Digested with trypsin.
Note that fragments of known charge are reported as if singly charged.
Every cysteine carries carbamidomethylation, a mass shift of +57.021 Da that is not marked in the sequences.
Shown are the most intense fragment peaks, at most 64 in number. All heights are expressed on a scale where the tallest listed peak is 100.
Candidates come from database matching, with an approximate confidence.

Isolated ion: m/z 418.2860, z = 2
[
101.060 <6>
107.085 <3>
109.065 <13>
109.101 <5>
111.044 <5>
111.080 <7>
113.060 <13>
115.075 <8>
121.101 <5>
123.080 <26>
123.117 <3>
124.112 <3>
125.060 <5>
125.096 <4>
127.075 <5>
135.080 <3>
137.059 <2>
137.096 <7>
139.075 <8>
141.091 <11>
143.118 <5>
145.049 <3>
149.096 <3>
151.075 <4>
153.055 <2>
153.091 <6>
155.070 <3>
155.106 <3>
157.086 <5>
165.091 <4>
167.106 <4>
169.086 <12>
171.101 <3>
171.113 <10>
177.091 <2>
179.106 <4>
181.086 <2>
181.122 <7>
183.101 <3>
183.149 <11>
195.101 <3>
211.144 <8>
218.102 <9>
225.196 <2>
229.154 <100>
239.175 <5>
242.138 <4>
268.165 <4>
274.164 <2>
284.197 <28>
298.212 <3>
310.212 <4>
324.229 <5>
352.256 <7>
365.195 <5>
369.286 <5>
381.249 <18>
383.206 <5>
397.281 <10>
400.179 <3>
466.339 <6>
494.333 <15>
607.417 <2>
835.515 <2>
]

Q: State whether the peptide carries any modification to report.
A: None to report.

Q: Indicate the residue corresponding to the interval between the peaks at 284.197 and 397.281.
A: They sit 113.084 apart, and that matches leucine or isoleucine (L/I) (residue mass 113.084).

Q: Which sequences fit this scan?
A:
* VALLPIPL (good, 95%)

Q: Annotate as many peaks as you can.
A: 143.12 (a2); 171.11 (b2); 211.14 (y2-H2O); 229.15 (y2); 284.20 (b3); 298.21 (ALL internal); 324.23 (y3-H2O); 369.29 (a4); 397.28 (b4); 466.34 (a5); 494.33 (b5); 607.42 (b6)

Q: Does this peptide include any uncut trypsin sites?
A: Missed sites: 0.

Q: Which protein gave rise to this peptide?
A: Photosystem I P700 chlorophyll a apoprotein A1 (psaA, Q3C1H8, Nicotiana sylvestris), residues 519 to 526.

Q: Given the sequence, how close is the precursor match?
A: The calculated m/z equals 418.2862; accordingly, the error equals -0.5 ppm.